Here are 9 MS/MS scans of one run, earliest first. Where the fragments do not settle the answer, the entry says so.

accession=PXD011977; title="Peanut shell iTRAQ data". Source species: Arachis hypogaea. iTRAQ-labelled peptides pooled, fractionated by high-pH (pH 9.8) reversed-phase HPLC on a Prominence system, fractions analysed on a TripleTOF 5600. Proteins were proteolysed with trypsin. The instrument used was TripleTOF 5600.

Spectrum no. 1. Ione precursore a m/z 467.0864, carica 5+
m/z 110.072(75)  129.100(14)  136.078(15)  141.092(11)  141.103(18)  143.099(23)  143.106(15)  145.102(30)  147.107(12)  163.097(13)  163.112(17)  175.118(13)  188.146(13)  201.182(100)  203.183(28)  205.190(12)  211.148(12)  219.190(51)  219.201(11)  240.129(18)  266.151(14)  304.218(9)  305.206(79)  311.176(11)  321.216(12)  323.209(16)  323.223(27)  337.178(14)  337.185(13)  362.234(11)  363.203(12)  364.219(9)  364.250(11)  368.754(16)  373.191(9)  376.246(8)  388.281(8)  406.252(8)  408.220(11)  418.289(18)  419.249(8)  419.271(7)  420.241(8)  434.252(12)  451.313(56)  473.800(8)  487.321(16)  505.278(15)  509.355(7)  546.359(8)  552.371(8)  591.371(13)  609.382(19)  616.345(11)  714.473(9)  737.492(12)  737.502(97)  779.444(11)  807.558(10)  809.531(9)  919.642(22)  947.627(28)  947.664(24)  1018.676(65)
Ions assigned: 451.313 y1 +K(+304.21); 552.371 y2 +T; 609.382 y3 +G; 737.502 b1 +(+304.21)-K(+304.21); 947.664 b3 +PL; 1018.676 b4 +A; 591.371 y3-H2O; 919.642 a3; 240.129 PAA internal; 266.151 APP internal; 337.185 PPAA internal; 363.203 APPP internal; 408.220 PPAAA internal; 505.278 PPPAAA internal; 305.206 tag ion
Call: (+304.21)-K(+304.21)PLAPPPAAAAEGTK(+304.21)
How sure: 90%
Competing matches: -
Molecular formula: C85[13C]21H179N26[15N]3O28 | Mass error: -5.7 ppm

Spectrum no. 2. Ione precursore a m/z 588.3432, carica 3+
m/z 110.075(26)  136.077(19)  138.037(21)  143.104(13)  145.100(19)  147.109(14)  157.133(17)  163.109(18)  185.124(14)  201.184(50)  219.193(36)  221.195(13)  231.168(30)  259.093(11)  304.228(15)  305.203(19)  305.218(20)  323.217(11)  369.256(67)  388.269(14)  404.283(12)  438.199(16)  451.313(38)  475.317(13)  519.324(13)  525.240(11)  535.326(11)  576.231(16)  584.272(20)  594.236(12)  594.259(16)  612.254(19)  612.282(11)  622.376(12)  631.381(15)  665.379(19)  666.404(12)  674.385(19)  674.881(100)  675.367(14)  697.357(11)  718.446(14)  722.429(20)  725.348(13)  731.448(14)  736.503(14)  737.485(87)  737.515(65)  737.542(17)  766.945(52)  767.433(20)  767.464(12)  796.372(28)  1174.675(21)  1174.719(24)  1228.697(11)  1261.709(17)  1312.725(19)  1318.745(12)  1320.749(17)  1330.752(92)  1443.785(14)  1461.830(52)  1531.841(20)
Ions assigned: 231.168 y2 +LV; 737.515 b1 +(+304.21)-K(+304.21); 369.256 b1^2; 1174.719 b6; 1261.709 b7 +S; 631.381 b7^2; 674.881 b8^2 +S; 1461.830 b9 +I; 731.448 b9^2; 766.945 b10^2 +A; 622.376 b7-H2O^2; 1330.752 b8-H2O; 1443.785 b9-H2O; 722.429 b9-H2O^2; 438.199 PPGGE internal
Call: (+304.21)-K(+304.21)PPGGESSIALV
How sure: 99%
Competing matches: -
Molecular formula: C65[13C]14H135N19[15N]2O23 | Mass error: -21.1 ppm

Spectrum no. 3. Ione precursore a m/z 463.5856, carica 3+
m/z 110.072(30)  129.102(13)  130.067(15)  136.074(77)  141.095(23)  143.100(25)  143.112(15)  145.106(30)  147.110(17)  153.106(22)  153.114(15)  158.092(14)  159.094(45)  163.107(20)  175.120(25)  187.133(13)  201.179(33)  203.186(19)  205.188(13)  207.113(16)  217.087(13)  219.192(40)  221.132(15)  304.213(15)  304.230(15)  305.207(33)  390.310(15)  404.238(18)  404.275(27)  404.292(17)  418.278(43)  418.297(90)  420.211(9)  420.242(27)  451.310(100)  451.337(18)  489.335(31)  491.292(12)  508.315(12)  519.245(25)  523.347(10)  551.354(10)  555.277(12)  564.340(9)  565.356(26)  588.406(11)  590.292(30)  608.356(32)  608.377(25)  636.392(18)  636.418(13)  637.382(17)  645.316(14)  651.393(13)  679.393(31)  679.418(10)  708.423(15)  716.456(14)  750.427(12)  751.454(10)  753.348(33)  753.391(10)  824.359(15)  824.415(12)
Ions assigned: 175.120 y1 +R; 404.238 y3 +TQ; 519.245 y4 +D; 590.292 y5 +A; 753.348 y6 +Y; 824.415 y7 +A; 418.297 b1 +(+304.21)-I; 565.356 b2 +F; 636.392 b3 +A; 158.092 y1-NH3; 390.310 a1; 136.074 immonium Y
Call: (+304.21)-IFAYADTQR
How sure: 99%
Competing matches: -
Molecular formula: C56[13C]7H97N16[15N]O18 | Mass error: -3.8 ppm

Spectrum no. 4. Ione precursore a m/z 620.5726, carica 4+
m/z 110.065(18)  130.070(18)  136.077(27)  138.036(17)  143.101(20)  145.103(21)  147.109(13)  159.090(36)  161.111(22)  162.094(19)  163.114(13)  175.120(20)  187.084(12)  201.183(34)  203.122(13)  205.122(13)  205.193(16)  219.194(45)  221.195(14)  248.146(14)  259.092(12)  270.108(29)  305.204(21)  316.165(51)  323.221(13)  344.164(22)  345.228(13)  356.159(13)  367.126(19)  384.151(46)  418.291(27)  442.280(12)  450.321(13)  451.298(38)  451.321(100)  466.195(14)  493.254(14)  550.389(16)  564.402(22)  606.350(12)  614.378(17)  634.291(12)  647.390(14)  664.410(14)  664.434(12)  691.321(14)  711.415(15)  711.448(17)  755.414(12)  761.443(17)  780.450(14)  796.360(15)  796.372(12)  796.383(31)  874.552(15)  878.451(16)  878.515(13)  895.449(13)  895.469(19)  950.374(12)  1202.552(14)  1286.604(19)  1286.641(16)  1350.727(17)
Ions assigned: 451.321 y1 +K(+304.21); 418.291 b1 +(+304.21)-L; 606.350 b3 +GM; 878.451 b6 +GTN; 136.077 immonium Y
Call: (+304.21)-LGMGTNMYPSSSLLGQSK(+304.21)
How sure: 60%
Competing matches: -

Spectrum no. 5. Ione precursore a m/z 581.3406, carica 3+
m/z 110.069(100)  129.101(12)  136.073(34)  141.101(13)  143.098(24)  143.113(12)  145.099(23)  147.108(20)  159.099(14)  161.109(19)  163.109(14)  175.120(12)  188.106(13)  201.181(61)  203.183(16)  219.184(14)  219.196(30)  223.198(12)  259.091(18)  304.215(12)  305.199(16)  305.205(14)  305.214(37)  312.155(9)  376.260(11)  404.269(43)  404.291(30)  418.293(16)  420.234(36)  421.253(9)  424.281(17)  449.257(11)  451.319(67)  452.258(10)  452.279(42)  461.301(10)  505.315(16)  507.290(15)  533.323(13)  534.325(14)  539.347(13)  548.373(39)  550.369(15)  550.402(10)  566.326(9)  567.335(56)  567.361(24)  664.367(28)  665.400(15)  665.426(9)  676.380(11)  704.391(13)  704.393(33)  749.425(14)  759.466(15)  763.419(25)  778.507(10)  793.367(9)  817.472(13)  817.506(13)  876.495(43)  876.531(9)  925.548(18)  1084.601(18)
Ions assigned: 451.319 y1 +K(+304.21); 550.402 y2 +V; 665.426 y3 +D; 778.507 y4 +L; 925.548 y5 +F; 404.291 b1 +(+304.21)-V; 567.335 b2 +Y; 704.393 b3 +H; 817.472 b4 +L; 539.347 a2; 110.069 immonium H; 136.073 immonium Y; 305.214 tag ion
Call: (+304.21)-VYHLFLDVK(+304.21)
How sure: 99%
Competing matches: -
Molecular formula: C70[13C]14H132N18[15N]2O19 | Mass error: -22.3 ppm

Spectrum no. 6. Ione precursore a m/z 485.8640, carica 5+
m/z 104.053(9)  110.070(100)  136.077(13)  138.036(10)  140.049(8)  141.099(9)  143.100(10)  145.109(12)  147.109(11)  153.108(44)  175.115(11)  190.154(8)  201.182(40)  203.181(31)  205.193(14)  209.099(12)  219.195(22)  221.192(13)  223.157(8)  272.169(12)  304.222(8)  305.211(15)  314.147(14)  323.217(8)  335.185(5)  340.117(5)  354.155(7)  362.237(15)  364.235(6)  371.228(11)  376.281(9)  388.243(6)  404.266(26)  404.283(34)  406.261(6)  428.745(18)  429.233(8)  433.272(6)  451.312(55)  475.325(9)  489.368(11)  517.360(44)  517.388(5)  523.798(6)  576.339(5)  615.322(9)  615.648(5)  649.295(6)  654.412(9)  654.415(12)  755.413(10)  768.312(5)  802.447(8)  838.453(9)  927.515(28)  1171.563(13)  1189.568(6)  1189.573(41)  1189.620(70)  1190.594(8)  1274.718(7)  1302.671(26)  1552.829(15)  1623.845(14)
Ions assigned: 451.312 y1 +K(+304.21); 802.447 y4 +YGM; 404.283 b1 +(+304.21)-V; 517.360 b2 +L; 654.415 b3 +H; 371.228 b4^2 +S; 428.745 b5^2 +D; 927.515 b6 +A; 1189.620 b8 +FD; 1302.671 b9 +L; 1552.829 b11 +IH; 1623.845 b12 +A; 615.322 b14^3 +YG; 838.453 b5-H2O; 1171.563 b8-H2O; 376.281 a1; 489.368 a2; 209.099 HA internal; 340.117 HSD internal; 364.235 LIH internal; 104.053 immonium M; 110.070 immonium H; 136.077 immonium Y; 305.211 tag ion; 615.648 b14^3 iso1
Call: (+304.21)-VLHSDAFDLIHAYGMK(+304.21)
How sure: 99%
Competing matches: -
Molecular formula: C97[13C]14H173N27[15N]2O29S | Mass error: -10.2 ppm

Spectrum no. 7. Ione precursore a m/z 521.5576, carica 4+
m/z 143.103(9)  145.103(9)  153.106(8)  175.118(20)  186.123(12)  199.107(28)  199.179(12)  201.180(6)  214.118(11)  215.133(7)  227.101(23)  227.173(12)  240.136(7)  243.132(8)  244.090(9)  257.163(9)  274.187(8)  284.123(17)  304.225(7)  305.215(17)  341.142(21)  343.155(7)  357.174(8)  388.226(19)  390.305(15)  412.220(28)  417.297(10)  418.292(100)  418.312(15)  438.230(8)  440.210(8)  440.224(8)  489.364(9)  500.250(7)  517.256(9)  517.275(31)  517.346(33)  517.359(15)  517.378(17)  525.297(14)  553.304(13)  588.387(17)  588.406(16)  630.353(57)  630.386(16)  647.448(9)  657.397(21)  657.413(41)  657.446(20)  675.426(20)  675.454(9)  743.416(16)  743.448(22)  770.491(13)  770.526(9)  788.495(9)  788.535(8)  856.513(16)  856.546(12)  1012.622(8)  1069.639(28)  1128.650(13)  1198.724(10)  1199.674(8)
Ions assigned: 175.118 y1 +R; 274.187 y2 +V; 388.226 y3 +N; 517.275 y4 +E; 630.353 y5 +L; 743.448 y6 +L; 856.513 y7 +L; 1012.622 y9 +GV; 1069.639 y10 +G; 1198.724 y11 +E; 418.292 b1 +(+304.21)-L; 517.359 b2 +V; 588.406 b3 +A; 675.426 b4 +S; 788.535 b5 +L; 1128.650 b9; 257.163 y2-NH3; 500.250 y4-NH3; 657.413 b4-H2O; 770.491 b5-H2O; 390.305 a1; 489.364 a2; 186.123 NV-CO internal; 199.107 PE-CO internal; 199.179 LL-CO internal; 214.118 NV internal; 227.101 PE internal; 227.173 LL internal; 243.132 LE internal; 244.090 EN internal; 284.123 PEG internal; 341.142 PEGG internal; 343.155 ENV internal; 357.174 LEN internal; 440.210 PEGGV internal; 553.304 PEGGVL internal; 305.215 tag ion
Call: (+304.21)-LVASLPEGGVLLLENVR
How sure: 99%
Competing matches: -
Molecular formula: C87[13C]7H163N24[15N]O27 | Mass error: -16.4 ppm

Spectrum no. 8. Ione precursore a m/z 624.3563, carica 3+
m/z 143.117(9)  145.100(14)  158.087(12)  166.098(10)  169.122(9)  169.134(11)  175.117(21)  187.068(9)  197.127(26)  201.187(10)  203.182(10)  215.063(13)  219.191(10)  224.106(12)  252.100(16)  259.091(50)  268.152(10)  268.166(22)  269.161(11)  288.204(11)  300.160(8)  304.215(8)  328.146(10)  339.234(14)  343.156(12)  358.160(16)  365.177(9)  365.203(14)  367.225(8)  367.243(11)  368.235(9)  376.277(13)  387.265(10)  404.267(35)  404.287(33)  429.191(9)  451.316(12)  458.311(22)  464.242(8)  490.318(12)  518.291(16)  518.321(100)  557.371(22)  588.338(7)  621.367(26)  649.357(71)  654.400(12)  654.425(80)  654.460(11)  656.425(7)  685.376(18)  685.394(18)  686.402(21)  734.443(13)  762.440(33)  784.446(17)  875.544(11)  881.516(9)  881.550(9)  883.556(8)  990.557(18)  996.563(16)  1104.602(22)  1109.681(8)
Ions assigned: 175.117 y1 +R; 288.204 y2 +L; 387.265 y3 +V; 458.311 y4 +A; 557.371 y5 +V; 654.425 y6 +P; 881.550 y8 +NL; 996.563 y9 +D; 1109.681 y10 +L; 734.443 y13^2 +NMI; 404.287 b1 +(+304.21)-V; 518.321 b2 +N; 649.357 b3 +M; 762.440 b4 +I; 875.544 b5 +L; 990.557 b6 +D; 1104.602 b7 +N; 158.087 y1-NH3; 376.277 a1; 490.318 a2; 621.367 a3; 169.134 PV-CO internal; 197.127 PV internal; 268.166 PVA internal; 343.156 LDN internal
Call: (+304.21)-VNMILDNLPVAVLR
How sure: 99%
Competing matches: -
Molecular formula: C77[13C]7H147N22[15N]O22S | Mass error: -29.2 ppm

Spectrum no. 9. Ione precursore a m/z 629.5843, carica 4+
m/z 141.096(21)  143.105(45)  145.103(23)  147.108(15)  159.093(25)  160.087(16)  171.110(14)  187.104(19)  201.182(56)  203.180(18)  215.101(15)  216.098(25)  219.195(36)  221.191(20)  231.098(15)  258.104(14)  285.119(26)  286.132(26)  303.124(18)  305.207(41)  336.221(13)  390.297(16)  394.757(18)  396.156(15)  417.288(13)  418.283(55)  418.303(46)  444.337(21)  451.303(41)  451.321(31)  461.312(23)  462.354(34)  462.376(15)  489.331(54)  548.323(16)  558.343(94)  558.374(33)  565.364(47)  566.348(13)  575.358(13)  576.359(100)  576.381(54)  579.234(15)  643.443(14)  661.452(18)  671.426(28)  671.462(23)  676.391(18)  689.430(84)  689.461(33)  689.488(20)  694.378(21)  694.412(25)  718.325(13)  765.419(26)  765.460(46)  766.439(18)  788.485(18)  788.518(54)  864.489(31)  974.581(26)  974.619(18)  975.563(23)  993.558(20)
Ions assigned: 451.321 y1 +K(+304.21); 565.364 y2 +N; 694.412 y3 +E; 765.460 y4 +A; 864.489 y5 +V; 993.558 y6 +E; 418.303 b1 +(+304.21)-I; 489.331 b2 +A; 576.359 b3 +S; 689.461 b4 +L; 788.518 b5 +V; 974.581 b7 +AD; 548.323 y2-NH3; 676.391 y3-H2O; 975.563 y6-H2O; 558.343 b3-H2O; 671.426 b4-H2O; 390.297 a1; 661.452 a4
Call: (+304.21)-IASLVADVFSNTEVAENK(+304.21)
How sure: 99%
Competing matches: -
Molecular formula: C97[13C]14H183N27[15N]2O36 | Mass error: -28.2 ppm